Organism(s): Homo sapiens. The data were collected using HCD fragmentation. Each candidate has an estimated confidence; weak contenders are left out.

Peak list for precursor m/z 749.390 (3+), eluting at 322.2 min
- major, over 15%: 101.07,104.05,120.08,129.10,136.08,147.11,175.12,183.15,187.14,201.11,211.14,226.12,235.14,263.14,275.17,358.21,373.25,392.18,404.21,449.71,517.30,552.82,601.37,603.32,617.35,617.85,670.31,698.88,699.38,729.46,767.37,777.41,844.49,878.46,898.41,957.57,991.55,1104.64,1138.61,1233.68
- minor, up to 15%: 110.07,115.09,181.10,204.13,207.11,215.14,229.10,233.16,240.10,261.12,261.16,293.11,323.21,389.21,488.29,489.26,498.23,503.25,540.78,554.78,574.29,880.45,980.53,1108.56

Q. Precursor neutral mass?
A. The value is 2245.148 Da, the product of (m/z − 1.00728) and 3.

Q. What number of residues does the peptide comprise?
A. Residue count: 21.

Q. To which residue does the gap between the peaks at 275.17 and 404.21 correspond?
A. The gap comes to 129.04. The residue that fits is glutamate (E), residue mass 129.04.

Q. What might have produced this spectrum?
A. MPPKGDSGQPLFLTPYIEAGK
Probability: 0.99

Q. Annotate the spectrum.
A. immonium Q = 101.07, immonium M = 104.05, immonium F = 120.08, y1-H2O+ = 129.10, immonium Y = 136.08, y1+ = 147.11, internal PL-CO = 183.15, internal LT-CO = 187.14, a2+ = 201.11, y2+ = 204.13, internal PL = 211.14, internal LT = 215.14, internal QP = 226.12, b2+ = 229.10, internal LF-CO = 233.16, internal PY = 261.12, internal LF = 261.16, y3+ = 275.17, internal PPK = 323.21, internal PLF = 358.21, y7++ = 389.21, y4+ = 404.21, b9++ = 449.71, b10++ = 498.23, internal PYIE = 503.25, y5+ = 517.30, b11++ = 554.78, internal PYIEA = 574.29, y11-H2O++ = 617.35, y11-H2O++ iso1 = 617.85, y7+ = 777.41, y8+ = 878.46, b9+ = 898.41, y9+ = 991.55, y10+ = 1138.61, y11-H2O+ = 1233.68
Likely interfering peptide: VYEFLDKLDVVR (2+), giving y1+ = 175.12, b2+ = 263.14, y3+ = 373.25, b3+ = 392.18, y4+ = 488.29, y6+ = 729.46, y7+ = 844.49, y8+ = 957.57, y9+ = 1104.64